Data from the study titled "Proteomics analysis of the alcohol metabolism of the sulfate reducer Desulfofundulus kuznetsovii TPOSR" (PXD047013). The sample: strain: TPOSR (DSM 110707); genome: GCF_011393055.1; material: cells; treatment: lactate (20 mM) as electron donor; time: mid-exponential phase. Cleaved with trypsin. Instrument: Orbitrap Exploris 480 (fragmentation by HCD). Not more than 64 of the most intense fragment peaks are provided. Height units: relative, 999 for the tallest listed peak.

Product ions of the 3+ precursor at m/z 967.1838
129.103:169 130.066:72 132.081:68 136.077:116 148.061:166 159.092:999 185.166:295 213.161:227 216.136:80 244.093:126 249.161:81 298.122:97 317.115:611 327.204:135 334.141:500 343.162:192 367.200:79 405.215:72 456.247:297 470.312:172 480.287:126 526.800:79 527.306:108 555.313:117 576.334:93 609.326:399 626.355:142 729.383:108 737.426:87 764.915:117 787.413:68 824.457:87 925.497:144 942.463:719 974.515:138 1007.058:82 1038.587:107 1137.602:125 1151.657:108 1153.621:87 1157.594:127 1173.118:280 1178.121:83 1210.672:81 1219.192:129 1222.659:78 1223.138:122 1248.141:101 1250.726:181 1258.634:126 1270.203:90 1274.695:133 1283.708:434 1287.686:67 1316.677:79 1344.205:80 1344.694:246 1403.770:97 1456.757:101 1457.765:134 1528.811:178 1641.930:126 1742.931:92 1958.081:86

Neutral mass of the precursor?
2898.530 Da; that is (m/z − 1.00728) times 3.

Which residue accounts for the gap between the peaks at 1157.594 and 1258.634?
A difference of 101.040 is observed; it matches threonine (T), residue mass 101.048.

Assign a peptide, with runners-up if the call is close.
IVNEVAGVNRVVYDITSKPPATIEWE, firm, 99%

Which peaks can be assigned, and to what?
148.061 y1, 334.141 y2, 942.463 y8, 1157.594 y10, 1258.634 y11, 1137.602 y20^2+, 1173.118 y21^2+, 1222.659 y22^2+, 1344.205 y24^2+, 213.161 b2, 327.204 b3, 456.247 b4, 555.313 b5, 626.355 b6, 526.800 b10^2+, 1151.657 b11, 576.334 b11^2+, 1250.726 b12, 1528.811 b14, 764.915 b14^2+, 1742.931 b16, 1958.081 b18, 1219.192 b23^2+, 1283.708 b24^2+, 609.326 b6-NH3, 1153.621 b22-H2O^2+, 1210.672 b23-NH3^2+, 1274.695 b24-H2O^2+, 185.166 a2, 216.136 SK internal, 244.093 NE internal, 343.162 VNE internal, 367.200 PPAT internal, 480.287 PPATI internal, 136.077 imm Y, 159.092 imm W

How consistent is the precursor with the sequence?
The mass error is +5.8 ppm, as the calculated m/z is 967.1782.

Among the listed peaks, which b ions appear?
b2, b3, b4, b5, b6, b10, b11, b12, b14, b16, b18, b23 and b24.

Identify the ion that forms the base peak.
The peak at m/z 159.092 is assigned to imm W, which represents the immonium ion of tryptophan.